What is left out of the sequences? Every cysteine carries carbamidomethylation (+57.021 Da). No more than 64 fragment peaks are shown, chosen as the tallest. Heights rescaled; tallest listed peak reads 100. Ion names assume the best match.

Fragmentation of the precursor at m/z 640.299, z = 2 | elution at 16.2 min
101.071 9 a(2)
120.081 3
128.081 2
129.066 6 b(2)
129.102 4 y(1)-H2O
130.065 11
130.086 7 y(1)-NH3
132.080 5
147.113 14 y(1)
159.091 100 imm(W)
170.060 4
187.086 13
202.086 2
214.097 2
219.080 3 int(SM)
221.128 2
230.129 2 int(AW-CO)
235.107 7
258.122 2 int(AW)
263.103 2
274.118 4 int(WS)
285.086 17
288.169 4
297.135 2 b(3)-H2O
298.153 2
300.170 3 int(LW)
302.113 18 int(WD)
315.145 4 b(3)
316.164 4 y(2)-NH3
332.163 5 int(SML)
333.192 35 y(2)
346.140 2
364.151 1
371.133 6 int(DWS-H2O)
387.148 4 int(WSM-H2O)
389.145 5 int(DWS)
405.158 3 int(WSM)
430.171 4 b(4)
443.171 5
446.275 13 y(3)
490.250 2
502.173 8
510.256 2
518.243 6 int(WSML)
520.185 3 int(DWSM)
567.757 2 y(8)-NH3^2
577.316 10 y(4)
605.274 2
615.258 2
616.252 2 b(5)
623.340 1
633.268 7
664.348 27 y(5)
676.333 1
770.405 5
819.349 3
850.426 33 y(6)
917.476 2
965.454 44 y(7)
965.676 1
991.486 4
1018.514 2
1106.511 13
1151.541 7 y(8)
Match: GAWDWSMLWK - near certain, 99%
Cleavages seen: 8 of 9
Neutral mass: 1278.583 Da

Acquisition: Sample details: material: cells. Proteins were proteolysed with trypsin. MS instrument: Orbitrap Fusion Lumos.